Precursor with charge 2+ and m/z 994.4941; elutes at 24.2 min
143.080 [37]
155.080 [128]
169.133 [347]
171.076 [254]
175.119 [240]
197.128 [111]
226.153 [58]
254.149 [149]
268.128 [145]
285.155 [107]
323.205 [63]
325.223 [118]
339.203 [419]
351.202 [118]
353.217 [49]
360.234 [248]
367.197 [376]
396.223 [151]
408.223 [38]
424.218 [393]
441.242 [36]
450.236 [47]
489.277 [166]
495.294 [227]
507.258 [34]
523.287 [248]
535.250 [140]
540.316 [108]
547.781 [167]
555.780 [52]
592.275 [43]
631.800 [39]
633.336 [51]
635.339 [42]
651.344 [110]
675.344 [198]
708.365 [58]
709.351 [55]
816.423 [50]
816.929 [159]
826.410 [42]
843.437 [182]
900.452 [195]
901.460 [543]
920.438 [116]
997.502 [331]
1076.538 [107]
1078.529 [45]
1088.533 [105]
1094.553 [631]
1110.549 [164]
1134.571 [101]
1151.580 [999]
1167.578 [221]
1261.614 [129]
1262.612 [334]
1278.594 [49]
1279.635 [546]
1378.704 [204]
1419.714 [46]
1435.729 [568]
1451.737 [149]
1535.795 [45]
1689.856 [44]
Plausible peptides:
- GEP(ox)GPVGVQGPPGPAGEEGKR (leaning, 75%)
- other (doubtful, 25%)
Neutral mass: 1986.974 Da
Fragment assignments: 143.08 [internal P(ox)G-CO], 155.08 [internal GP], 169.13 [internal PV-CO], 171.08 [internal P(ox)G], 175.12 [y1], 197.13 [internal PV], 254.15 [internal GPV], 268.13 [internal P(ox)GP], 285.16 [internal GVQ], 353.22 [internal PVGV], 360.23 [y3], 367.20 [internal P(ox)GPV], 424.22 [internal P(ox)GPVG], 489.28 [y4], 523.29 [internal P(ox)GPVGV], 535.25 [b6-H2O], 547.78 [y11²⁺], 592.28 [b7-H2O], 675.34 [y6], 709.35 [b8], 816.42 [y17²⁺], 826.41 [y8-NH3], 843.44 [y8], 900.45 [y9], 901.46 [y19²⁺], 997.50 [y10], 1076.54 [y11-H2O], 1088.53 [b12], 1094.55 [y11], 1151.58 [y12], 1261.61 [y13-H2O], 1262.61 [y13-NH3], 1279.64 [y13], 1378.70 [y14], 1435.73 [y15]

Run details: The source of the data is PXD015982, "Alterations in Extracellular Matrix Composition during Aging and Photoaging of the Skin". organism=Homo sapiens. Sample details: material: skin, hip; extract: insoluble ECM fraction (CNBr digest). Digestion was done with trypsin. Source instrument: LTQ Orbitrap Velos.